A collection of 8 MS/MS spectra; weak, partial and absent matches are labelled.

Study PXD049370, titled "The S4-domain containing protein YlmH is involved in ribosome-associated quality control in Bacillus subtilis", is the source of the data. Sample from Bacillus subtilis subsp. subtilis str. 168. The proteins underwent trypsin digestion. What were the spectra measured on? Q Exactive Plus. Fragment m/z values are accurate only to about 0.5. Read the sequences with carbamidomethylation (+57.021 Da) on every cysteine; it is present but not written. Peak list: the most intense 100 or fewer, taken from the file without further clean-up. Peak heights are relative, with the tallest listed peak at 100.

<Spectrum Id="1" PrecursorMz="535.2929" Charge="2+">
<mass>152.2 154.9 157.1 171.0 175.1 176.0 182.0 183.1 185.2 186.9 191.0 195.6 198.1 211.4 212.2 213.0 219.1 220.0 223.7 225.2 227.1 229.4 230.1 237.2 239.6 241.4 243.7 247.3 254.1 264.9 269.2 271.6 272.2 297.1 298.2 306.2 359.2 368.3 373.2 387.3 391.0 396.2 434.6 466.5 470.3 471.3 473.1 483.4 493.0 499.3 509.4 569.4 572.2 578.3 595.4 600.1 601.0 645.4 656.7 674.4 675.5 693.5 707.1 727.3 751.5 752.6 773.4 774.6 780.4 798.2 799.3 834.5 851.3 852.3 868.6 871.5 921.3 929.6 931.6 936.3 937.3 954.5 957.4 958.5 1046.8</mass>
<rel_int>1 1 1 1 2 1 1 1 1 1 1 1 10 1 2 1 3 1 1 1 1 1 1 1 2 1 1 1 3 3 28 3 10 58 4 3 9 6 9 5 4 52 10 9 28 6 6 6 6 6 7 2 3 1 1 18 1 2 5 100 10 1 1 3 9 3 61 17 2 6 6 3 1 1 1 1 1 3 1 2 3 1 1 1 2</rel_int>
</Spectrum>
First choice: (+26.02)-GGGVVFGPTPR (prob. 0.90)
Modifications: an acetaldehyde adduct on the N-terminus
Backbone bonds with an ion: 8 of 10
Fragment matches: 674.4 y6, 773.4 y7, 297.1 b4, 396.2 b5, 269.2 a4, 470.3 y4, 198.1 b3, 675.5 y6 isotope, 272.2 y2, 373.2 y3, 368.3 a5, 471.3 y4 isotope, 387.3 y7 2+, 254.1 y2-H2O, 572.2 a7, 929.6 y9, 175.1 y1

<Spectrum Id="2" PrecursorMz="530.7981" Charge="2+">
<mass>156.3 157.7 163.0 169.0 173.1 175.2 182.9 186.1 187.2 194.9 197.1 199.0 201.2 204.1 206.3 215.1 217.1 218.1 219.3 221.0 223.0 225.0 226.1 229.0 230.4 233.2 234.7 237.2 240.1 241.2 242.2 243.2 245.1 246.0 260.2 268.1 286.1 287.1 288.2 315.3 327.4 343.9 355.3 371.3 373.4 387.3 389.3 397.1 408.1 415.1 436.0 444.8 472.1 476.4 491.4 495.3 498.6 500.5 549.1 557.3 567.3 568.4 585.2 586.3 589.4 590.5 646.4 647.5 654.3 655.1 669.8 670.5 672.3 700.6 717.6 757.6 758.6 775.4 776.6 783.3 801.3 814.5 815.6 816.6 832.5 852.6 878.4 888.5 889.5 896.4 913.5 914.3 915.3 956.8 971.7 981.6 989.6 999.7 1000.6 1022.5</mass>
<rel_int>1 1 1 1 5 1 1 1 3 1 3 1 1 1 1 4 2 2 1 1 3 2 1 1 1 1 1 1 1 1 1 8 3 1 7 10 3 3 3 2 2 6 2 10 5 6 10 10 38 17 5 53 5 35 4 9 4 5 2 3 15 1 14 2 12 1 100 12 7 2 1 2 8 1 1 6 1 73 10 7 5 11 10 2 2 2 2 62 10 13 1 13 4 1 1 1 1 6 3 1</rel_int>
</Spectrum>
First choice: ATLQ(+0.98)GLSELK (prob. 0.99)
Modifications: deamidation on Q4
Backbone bonds with an ion: 9 of 9
Fragment matches: 646.4 y6, 775.4 y7, 888.5 y8, 444.8 y8 2+, 476.4 y4, 415.1 b4, 567.3 b6-H2O, 585.2 b6, 896.4 b9-H2O, 914.3 b9, 647.5 y6 isotope, 589.4 y5, 397.1 b4-H2O, 268.1 b3-H2O, 389.3 y3, 371.3 y3-H2O, 889.5 y8 isotope, 776.6 y7 isotope, 495.3 y9 2+, 672.3 b7, 243.2 y2-NH3, 260.2 y2, 783.3 b8-H2O, 654.3 b7-H2O, 387.3 a4, 801.3 b8, 173.1 b2, 472.1 b5, 915.3 b9 isotope, 286.1 b3, 586.3 b6 isotope, 568.4 b6-H2O isotope, 590.5 y5 isotope

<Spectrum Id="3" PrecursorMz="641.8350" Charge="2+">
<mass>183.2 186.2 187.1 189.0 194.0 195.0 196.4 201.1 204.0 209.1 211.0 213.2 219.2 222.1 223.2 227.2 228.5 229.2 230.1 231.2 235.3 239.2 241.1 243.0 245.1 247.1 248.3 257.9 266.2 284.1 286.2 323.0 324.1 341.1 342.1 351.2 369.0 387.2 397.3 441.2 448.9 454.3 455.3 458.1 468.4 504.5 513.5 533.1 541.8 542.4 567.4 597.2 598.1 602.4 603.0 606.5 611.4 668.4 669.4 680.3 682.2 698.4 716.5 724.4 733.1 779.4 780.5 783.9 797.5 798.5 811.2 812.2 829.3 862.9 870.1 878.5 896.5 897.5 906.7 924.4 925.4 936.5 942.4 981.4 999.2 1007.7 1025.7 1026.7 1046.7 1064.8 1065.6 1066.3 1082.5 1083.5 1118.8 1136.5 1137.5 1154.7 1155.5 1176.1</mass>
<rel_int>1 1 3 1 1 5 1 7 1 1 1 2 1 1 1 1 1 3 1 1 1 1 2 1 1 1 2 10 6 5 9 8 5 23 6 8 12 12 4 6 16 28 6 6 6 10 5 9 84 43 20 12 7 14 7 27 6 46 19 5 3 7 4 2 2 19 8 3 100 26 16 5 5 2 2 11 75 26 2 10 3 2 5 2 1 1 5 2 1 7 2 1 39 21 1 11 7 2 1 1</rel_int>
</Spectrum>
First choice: AEGEVETILGHK (prob. 0.99)
Modifications: none
Backbone bonds with an ion: 11 of 11
Specificity: one end was not made by the enzyme
Fragment matches: 797.5 y7, 541.8 y10 2+, 896.5 y8, 668.4 y6, 1082.5 y10, 454.3 y4, 606.5 y11 2+, 897.5 y8 isotope, 798.5 y7 isotope, 341.1 y3, 1083.5 y10 isotope, 567.4 y5, 779.4 y7-H2O, 669.4 y6 isotope, 811.2 b8-H2O, 448.9 y8 2+, 597.2 b6-H2O, 369.0 b4-H2O, 387.2 b4, 1136.5 b11, 878.5 y8-H2O, 924.4 b9-H2O, 257.9 b3, 504.5 y9-H2O 2+, 323.0 y3-H2O, 1137.5 b11 isotope, 698.4 b7-H2O, 201.1 b2, 266.2 y2-H2O, 458.1 a5, 455.3 y4 isotope, 942.4 b9, 513.5 y9 2+, 829.3 b8, 1025.7 y9, 812.2 b8-H2O isotope, 284.1 y2, 925.4 b9-H2O isotope, 1026.7 y9 isotope

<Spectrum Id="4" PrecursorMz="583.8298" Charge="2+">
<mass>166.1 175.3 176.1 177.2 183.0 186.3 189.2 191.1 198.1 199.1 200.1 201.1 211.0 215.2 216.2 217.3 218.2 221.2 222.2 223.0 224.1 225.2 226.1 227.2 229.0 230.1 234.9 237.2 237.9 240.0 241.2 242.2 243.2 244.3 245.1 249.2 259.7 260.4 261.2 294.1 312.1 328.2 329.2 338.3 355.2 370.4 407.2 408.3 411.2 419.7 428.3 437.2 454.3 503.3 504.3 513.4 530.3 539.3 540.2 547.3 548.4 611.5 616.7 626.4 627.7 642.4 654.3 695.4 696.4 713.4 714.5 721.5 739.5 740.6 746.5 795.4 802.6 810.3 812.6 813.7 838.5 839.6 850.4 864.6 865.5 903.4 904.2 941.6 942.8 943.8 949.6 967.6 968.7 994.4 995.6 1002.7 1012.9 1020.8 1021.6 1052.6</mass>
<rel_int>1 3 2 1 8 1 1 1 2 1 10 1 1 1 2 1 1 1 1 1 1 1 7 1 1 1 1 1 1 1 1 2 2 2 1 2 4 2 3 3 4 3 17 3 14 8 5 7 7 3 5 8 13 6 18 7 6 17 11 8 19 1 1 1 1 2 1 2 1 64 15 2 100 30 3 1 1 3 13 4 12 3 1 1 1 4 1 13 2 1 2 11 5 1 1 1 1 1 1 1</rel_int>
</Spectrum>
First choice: none found

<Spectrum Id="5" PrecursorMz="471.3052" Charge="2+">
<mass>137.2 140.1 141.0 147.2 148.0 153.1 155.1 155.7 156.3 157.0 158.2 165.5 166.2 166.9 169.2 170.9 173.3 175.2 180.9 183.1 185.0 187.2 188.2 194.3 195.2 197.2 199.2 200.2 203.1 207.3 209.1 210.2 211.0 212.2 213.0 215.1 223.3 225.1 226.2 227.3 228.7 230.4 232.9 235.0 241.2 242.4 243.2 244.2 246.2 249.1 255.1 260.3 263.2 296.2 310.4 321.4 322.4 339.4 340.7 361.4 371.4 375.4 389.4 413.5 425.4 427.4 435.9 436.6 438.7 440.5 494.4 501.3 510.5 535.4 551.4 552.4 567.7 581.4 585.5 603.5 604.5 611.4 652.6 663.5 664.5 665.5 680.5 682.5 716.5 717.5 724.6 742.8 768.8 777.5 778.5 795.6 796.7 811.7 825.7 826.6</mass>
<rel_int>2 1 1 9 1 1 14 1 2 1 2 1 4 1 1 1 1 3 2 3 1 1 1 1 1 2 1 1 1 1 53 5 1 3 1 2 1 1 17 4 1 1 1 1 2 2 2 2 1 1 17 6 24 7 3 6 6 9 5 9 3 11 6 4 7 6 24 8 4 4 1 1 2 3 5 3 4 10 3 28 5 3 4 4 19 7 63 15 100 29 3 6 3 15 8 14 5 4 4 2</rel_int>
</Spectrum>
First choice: unknown

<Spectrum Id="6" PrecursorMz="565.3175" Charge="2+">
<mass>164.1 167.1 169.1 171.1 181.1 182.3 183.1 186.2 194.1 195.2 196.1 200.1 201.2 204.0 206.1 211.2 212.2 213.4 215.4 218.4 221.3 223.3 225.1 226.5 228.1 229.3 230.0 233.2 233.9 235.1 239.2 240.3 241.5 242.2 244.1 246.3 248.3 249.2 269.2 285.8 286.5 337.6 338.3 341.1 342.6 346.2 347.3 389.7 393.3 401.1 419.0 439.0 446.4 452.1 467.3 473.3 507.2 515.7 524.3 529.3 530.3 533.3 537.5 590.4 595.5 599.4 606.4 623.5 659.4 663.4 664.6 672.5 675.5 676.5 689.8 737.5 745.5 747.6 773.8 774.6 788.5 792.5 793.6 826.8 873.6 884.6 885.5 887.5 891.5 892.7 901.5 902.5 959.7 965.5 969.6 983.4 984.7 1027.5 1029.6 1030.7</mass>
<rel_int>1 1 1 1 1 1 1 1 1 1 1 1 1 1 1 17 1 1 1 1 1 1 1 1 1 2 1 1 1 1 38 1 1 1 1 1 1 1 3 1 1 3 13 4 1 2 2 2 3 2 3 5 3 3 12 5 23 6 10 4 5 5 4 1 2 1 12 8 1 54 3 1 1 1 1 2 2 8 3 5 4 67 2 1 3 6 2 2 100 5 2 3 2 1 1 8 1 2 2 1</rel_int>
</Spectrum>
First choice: none found

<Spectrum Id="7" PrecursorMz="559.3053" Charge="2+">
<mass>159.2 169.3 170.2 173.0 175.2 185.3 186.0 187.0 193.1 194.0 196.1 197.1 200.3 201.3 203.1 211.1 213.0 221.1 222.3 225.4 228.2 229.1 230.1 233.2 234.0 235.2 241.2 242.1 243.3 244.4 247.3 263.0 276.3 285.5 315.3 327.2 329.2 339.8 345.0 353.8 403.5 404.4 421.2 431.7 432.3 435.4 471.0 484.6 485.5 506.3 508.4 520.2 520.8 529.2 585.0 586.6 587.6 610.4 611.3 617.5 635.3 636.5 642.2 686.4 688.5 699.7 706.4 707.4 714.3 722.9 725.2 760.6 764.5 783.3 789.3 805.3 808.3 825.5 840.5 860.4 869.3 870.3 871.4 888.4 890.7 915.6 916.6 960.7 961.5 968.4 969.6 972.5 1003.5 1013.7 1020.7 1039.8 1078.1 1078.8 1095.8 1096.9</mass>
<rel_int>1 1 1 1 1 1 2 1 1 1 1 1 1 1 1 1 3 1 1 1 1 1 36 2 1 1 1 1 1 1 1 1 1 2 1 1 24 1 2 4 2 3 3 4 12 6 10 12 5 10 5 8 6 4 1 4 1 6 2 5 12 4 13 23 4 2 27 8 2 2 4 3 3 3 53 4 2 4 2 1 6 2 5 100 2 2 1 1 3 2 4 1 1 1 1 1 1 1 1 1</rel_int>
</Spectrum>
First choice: VQGFPIFVPN (prob. 0.99)
Modifications: none
Backbone bonds with an ion: 5 of 9
Specificity: one end was not made by the enzyme
Fragment matches: 888.4 b8, 789.3 b7, 230.1 y2, 329.2 y3, 686.4 y6, 642.2 b6, 432.3 b4, 871.4 b8-NH3, 529.2 b5, 213.0 y2-NH3, 968.4 b9-NH3

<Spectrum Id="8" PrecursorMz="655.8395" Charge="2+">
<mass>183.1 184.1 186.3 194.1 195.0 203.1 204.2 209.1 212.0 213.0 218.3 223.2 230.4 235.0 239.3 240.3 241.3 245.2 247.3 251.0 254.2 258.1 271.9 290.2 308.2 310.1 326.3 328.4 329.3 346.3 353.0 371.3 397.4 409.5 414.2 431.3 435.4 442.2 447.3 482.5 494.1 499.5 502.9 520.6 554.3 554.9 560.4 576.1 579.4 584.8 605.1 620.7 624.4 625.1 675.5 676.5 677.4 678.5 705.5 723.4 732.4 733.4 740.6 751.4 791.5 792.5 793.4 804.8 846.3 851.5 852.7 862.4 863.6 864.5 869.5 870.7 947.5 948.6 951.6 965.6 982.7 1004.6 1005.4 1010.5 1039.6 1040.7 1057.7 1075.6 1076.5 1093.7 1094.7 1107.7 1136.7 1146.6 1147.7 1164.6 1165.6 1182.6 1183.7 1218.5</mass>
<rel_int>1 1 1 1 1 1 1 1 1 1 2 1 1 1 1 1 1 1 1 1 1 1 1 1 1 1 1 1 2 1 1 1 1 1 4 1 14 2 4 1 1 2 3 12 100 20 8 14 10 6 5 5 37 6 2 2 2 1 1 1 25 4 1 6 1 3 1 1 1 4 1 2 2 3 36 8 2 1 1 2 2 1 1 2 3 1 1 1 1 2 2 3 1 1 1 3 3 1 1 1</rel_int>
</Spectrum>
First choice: AAEGIHGDLTQAK (prob. 0.99)
Modifications: none
Backbone bonds with an ion: 8 of 12
Specificity: one end was not made by the enzyme
Fragment matches: 869.5 y8, 732.4 y7, 435.4 y8 2+, 576.1 y11-H2O 2+, 520.6 y10 2+, 579.4 b6, 870.7 y8 isotope, 560.4 y5, 751.4 b8, 584.8 y11 2+, 620.7 y12 2+, 414.2 a5, 851.5 y8-H2O, 447.3 y4, 1164.6 b12, 1039.6 y10, 864.5 b9, 442.2 b5, 852.7 y8-H2O isotope, 1040.7 y10 isotope